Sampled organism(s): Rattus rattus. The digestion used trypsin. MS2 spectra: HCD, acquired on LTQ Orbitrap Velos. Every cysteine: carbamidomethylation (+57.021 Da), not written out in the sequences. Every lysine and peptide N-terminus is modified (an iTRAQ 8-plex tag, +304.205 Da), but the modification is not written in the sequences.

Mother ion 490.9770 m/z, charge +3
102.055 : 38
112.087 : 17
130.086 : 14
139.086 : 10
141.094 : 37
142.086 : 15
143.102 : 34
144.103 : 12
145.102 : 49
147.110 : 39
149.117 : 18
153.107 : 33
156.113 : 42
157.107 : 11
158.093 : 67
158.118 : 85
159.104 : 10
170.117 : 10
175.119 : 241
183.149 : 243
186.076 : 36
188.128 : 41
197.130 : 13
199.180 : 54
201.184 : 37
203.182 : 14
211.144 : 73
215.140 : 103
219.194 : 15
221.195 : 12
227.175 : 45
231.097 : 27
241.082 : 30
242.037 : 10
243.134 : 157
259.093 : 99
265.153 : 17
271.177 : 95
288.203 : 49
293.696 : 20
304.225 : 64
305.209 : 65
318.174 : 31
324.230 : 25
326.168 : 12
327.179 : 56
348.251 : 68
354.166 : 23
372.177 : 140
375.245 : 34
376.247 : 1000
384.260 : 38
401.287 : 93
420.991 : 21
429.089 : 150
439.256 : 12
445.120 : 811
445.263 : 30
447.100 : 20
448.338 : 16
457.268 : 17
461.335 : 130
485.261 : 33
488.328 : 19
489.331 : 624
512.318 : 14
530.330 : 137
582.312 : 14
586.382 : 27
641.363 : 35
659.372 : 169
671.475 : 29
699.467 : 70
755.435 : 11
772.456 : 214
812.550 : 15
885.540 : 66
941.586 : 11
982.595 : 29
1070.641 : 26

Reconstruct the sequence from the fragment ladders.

Precursor m/z = 490.9770, charge = 3+, neutral mass = 1469.909 Da.

With water plus a proton (19.018) as the starting point, the y ladder from the C-terminus reads:
y1 175.119: +156.101 = R
y2 288.203: +113.084 = L/I
y3 401.287: +113.084 = L/I
y4 530.330: +129.043 = E
y5 659.372: +129.042 = E
y6 772.456: +113.084 = L/I
y7 885.540: +113.084 = L/I
y8 982.595: +97.055 = P
Between the last y ion and the whole peptide (MH+): 488.32 = a gap (could be A + L/I, after taking off the terminal +304.21, in either order)

Reading from the N-terminal end, the b series starts at a proton (1.007):
b1 376.247: +375.240 = A with the terminal +304.21
b2 489.331: +113.084 = L/I
b3 586.382: +97.051 = P
b4 699.467: +113.085 = L/I
b5 812.550: +113.083 = L/I
b7 1070.641: +258.091 = maybe E + E
From: last b ion; to: whole peptide (MH+ - H2O); difference: 382.26 = residues left unassigned

The matched peptide is ALPILEELLR, calculated mass 1469.912 Da. Note that the steps do not separate L from I.

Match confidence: 99%
Labelled peaks: b(1) at 376.247, b(2) at 489.331, internal LP-28 at 183.149, y(1) at 175.119, y(6) at 772.456, y(5) at 659.372, internal LE at 243.134, internal LEE at 372.177, y(4) at 530.330, a(2) at 461.335, internal LE-28 at 215.140, internal EE at 259.093, y(2)-17 at 271.177, y(3) at 401.287, internal LP at 211.144, b(4) at 699.467, a(1) at 348.251, y(1)-17 at 158.093, y(7) at 885.540, intact tag at 305.209, internal IL-28 at 199.180, y(2) at 288.203, internal IL at 227.175, y(3)-17 at 384.260, imm E at 102.055, y(5)-18 at 641.363, internal ILEE at 485.261, internal EE-18 at 241.082, y(8) at 982.595, a(4) at 671.475, internal EE-28 at 231.097, b(3) at 586.382, b(7) at 1070.641, internal LPI at 324.230, internal LEE-18 at 354.166, imm R-17 at 112.087, b(5) at 812.550, y(4)-18 at 512.318, internal PILEE at 582.312, y(1)-18 at 157.107, y(6)-17 at 755.435